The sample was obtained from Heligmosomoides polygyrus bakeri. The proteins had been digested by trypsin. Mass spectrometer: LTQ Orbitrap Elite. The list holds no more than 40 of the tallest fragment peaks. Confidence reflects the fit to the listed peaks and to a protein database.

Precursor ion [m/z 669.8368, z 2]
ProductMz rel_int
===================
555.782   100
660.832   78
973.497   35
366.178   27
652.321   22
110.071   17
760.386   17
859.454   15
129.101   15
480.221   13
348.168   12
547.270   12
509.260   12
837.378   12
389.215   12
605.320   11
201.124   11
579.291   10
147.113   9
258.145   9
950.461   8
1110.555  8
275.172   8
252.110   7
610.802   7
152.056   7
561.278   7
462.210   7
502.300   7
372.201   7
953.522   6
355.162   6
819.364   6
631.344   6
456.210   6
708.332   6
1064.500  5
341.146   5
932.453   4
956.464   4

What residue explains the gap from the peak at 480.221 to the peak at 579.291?
Delta = 99.070; match: valine (V) (residue mass 99.068).

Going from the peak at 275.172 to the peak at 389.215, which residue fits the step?
The gap is 114.043, which matches asparagine (N), residue mass 114.043.

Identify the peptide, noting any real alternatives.
EVHNVEELNQK
Certainty: high
Alternatives: nothing close

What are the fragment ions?
110.071 is imm H, 129.101 is y1-H2O, 147.113 is y1, 201.124 is a2, 252.110 is HN internal, 258.145 is y2-NH3, 275.172 is y2, 348.168 is b3-H2O, 366.178 is b3, 389.215 is y3, 462.210 is b4-H2O, 480.221 is b4, 502.300 is y4, 547.270 is y9-NH3 2+, 555.782 is y9 2+, 561.278 is b5-H2O, 579.291 is b5, 605.320 is y10 2+, 631.344 is y5, 660.832 is precursor-H2O 2+, 708.332 is b6, 760.386 is y6, 819.364 is b7-H2O, 837.378 is b7, 859.454 is y7, 932.453 is b8-H2O, 950.461 is b8, 956.464 is y8-NH3, 973.497 is y8, 1064.500 is b9, 1110.555 is y9